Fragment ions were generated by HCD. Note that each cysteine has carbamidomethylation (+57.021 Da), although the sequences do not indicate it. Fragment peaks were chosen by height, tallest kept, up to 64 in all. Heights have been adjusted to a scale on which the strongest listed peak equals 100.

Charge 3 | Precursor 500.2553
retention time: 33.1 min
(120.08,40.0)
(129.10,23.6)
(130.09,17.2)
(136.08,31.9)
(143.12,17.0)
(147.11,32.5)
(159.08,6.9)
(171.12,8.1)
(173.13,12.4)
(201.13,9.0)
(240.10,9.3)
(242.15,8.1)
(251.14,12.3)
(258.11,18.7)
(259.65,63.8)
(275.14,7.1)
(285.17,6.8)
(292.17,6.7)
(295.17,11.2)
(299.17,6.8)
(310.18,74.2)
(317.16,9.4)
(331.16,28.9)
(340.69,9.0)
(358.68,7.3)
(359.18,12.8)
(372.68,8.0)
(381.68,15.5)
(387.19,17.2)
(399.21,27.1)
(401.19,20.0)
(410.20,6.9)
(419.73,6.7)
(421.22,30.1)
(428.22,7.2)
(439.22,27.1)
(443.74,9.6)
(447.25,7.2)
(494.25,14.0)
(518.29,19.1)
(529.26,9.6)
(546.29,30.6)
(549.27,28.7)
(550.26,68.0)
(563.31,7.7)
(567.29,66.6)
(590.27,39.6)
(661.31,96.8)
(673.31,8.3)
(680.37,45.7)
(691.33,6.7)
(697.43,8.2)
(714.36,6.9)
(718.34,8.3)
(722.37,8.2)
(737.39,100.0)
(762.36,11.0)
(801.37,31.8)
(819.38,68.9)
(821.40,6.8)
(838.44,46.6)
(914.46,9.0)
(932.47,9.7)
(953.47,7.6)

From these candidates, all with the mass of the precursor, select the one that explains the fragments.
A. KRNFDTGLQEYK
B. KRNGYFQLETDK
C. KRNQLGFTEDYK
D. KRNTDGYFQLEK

A
Matching the b and y ions to the spectrum gives 10 for A, 1 for B, 2 for C and 1 for D.

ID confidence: 90%
Peak identities:
- 147.11: y1
- 310.18: y2
- 439.22: y3
- 567.29: y4
- 680.37: y5
- 340.69: y5++
- 737.39: y6
- 838.44: y7
- 419.73: y7++
- 953.47: y8
- 129.10: y1-H2O
- 130.09: y1-NH3
- 292.17: y2-H2O
- 421.22: y3-H2O
- 549.27: y4-H2O
- 550.26: y4-NH3
- 275.14: y4-H2O++
- 143.12: internal GL-CO
- 159.08: internal TG
- 171.12: internal GL
- 240.10: internal QE-H2O
- 242.15: internal LQ
- 258.11: internal QE
- 299.17: internal GLQ
- 387.19: internal DTGL
- 428.22: internal GLQE
- 120.08: Imm-F
- 136.08: Imm-Y